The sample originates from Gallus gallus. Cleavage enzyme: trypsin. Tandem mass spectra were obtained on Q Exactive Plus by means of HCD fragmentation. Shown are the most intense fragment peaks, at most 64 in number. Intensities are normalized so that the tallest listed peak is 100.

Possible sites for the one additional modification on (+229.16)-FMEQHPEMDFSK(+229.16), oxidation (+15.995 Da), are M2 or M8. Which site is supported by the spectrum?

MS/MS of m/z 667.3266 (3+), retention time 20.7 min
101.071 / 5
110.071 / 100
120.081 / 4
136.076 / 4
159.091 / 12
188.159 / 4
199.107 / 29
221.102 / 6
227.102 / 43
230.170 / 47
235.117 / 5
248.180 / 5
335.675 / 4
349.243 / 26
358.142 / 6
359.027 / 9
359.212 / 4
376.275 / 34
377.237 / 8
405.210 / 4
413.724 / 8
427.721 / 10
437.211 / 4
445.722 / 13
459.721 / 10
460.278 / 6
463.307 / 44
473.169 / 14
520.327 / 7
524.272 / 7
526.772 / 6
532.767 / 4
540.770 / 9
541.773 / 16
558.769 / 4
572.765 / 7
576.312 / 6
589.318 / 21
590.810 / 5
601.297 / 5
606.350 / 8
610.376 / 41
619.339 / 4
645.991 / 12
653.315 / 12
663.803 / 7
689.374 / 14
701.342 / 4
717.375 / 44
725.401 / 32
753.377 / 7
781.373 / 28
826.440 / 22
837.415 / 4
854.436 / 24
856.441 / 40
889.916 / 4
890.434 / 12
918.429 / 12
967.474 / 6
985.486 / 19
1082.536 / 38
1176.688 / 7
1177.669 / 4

There is a fit between b4 at 781.373, y5 at 856.441 and y7 at 1082.536 and M2, and none between b4 at 781.373, y5 at 856.441 and y7 at 1082.536 and M8. It is on M2, making the peptide (+229.16)-FM(+15.99)EQHPEMDFSK(+229.16).

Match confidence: 99%
Identified fragments:
y1 376.275
y2 463.307
y3 610.376
y4 725.401
y5 856.441
y6 985.486
y7 1082.536
y7²⁺ 541.773
b1 377.237
b2 524.272
b3 653.315
b4 781.373
b5 918.429
b5²⁺ 459.721
b7²⁺ 572.765
y6-H2O 967.474
y7-H2O²⁺ 532.767
y8-H2O²⁺ 601.297
b2-CH4SO 460.278
b3-CH4SO 589.318
b4-CH4SO 717.375
b5-CH4SO 854.436
a1 349.243
a4 753.377
a5 890.434
precursor-CH4SO³⁺ 645.991
int PE-CO 199.107
int PE 227.102
int HP 235.117
int PEM 358.142
int PEMD 473.169
immonium Q 101.071
immonium H 110.071
immonium F 120.081
whole tag 230.170